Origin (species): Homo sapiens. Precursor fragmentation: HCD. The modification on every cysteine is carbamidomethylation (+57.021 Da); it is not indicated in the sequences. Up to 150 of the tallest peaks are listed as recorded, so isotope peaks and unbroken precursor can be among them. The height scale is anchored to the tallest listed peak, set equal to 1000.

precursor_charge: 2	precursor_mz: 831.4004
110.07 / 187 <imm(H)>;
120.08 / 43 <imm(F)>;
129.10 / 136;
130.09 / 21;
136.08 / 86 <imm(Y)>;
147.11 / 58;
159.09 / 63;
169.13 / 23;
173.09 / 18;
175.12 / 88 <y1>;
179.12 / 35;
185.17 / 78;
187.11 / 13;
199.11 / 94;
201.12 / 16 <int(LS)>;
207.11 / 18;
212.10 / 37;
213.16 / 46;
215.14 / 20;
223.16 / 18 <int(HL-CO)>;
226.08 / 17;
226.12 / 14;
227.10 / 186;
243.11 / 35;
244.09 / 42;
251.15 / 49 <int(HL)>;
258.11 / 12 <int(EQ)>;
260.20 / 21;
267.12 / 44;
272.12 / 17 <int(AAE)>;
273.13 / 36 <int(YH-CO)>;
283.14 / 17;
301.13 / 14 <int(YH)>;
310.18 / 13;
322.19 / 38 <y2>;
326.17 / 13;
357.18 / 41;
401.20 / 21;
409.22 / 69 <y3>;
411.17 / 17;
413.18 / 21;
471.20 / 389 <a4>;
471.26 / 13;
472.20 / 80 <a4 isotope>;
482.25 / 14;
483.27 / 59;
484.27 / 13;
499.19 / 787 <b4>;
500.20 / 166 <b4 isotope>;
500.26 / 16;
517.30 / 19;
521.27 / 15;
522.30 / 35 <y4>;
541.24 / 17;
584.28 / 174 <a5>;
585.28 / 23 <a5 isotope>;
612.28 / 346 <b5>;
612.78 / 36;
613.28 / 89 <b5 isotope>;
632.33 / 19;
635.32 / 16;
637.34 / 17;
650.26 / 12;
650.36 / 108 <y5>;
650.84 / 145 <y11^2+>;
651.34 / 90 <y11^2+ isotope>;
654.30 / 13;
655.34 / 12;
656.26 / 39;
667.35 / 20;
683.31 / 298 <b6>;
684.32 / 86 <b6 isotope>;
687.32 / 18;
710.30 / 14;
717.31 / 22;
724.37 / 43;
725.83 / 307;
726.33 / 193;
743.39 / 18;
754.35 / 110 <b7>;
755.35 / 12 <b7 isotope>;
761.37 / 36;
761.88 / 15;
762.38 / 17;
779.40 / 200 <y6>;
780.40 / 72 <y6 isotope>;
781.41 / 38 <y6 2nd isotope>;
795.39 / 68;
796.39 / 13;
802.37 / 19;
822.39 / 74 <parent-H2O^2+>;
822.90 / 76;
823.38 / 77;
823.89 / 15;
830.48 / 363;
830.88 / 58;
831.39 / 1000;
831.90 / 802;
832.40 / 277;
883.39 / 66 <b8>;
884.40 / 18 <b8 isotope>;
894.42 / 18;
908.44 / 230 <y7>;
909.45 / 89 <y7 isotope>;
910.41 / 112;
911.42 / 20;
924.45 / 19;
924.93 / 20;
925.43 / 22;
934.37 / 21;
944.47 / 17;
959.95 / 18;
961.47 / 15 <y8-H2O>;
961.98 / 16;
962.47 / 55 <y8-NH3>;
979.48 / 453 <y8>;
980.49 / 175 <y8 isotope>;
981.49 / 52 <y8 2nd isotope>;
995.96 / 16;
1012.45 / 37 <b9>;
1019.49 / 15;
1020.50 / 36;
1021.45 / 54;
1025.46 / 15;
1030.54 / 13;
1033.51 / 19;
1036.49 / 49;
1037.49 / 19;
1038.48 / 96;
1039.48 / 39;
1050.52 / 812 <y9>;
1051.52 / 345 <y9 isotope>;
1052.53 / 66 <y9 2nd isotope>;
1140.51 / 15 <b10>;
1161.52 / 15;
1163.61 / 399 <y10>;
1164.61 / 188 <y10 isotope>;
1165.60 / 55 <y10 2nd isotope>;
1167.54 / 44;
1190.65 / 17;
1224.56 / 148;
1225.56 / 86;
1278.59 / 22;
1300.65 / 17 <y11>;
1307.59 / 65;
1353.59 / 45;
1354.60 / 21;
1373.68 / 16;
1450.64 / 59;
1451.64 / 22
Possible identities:
#1 [Gln->pyro-Glu]-QSYHLAAEEQLSFR, probability 99%
Theoretical neutral mass: 1660.7845 Da; Explained intensity: 53%; Bonds covered: 11 of 13; Protein: T-cell surface glycoprotein CD1e, membrane-associated (CD1E, P15812); Residues whose order the peaks leave open: Q1-Y3